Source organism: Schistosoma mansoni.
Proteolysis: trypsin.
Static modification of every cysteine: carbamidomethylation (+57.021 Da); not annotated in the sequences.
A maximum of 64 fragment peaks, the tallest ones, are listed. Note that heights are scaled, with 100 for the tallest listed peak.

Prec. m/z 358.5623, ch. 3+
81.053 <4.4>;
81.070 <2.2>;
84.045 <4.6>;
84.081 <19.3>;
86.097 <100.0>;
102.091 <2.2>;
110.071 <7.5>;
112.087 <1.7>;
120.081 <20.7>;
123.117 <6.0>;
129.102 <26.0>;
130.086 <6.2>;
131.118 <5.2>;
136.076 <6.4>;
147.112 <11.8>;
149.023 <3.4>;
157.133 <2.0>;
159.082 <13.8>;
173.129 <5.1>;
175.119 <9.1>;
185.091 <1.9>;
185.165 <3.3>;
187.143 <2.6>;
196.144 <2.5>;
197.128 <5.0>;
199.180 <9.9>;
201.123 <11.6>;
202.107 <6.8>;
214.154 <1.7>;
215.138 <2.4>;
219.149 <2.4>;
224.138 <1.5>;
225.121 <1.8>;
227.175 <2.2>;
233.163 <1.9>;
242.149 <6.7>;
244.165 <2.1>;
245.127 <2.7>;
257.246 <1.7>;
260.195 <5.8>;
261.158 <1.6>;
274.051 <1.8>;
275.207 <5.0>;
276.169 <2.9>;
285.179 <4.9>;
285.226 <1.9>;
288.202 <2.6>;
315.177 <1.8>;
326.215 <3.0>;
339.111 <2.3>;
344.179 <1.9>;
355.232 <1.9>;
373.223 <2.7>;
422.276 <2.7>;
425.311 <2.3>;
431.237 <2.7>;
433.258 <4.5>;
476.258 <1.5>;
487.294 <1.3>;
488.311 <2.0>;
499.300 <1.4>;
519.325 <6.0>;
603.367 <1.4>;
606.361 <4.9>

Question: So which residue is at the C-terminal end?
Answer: That is lysine (K).

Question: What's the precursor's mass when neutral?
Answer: Computed: 1072.665 Da. Method: (m/z − 1.00728) × 3.

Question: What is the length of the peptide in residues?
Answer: Length: 9 residues.

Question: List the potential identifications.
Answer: LQLLSPFKK
Match probability: 0.99
Also possible: none close

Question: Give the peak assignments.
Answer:
- 147.112: y1
- 275.207: y2
- 422.276: y3
- 519.325: y4
- 606.361: y5
- 242.149: b2
- 355.232: b3
- 129.102: y1-H2O
- 130.086: y1-NH3
- 224.138: b2-H2O
- 225.121: b2-NH3
- 214.154: a2
- 173.129: LS-CO internal
- 185.091: SP internal
- 199.180: LL-CO internal
- 201.123: LS internal
- 227.175: LL internal
- 245.127: PF internal
- 276.169: FK internal
- 373.223: PFK internal
- 84.045: imm Q-NH3
- 84.081: imm K-NH3
- 86.097: imm L/I
- 120.081: imm F

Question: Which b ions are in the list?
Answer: b2 and b3.

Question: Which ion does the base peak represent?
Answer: mz=86.097; ion=imm L/I; description=the immonium ion of leucine or isoleucine

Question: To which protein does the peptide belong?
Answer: Aconitate hydratase, mitochondrial (A0A3Q0KGR3), residues 559 to 567.

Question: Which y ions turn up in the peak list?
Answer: y1, y2, y3, y4 and y5.